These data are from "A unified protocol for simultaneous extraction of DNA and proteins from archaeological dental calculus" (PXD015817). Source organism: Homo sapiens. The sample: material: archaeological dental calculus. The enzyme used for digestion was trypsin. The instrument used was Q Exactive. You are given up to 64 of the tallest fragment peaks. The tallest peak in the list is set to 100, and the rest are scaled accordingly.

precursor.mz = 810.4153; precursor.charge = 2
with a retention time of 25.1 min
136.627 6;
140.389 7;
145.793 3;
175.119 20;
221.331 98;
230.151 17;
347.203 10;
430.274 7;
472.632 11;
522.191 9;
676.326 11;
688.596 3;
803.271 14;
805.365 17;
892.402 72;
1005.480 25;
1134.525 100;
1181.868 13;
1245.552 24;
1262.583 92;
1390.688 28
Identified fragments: 175.119 y1 +R, 347.203 y3 +AT, 676.326 y6 +AEQ(deam), 805.365 y7 +E, 892.402 y8 +S, 1005.480 y9 +L, 1134.525 y10 +E, 1262.583 y11 +Q, 1390.688 y12 +K, 230.151 b2 +TK, 1245.552 y11-NH3
Peptide: TKKQELSEAEQ(deam)ATR (confidence 0.95)
Calculated mass: 1618.8162 Da
Cleavages seen: 9 of 13
Organism: Homo sapiens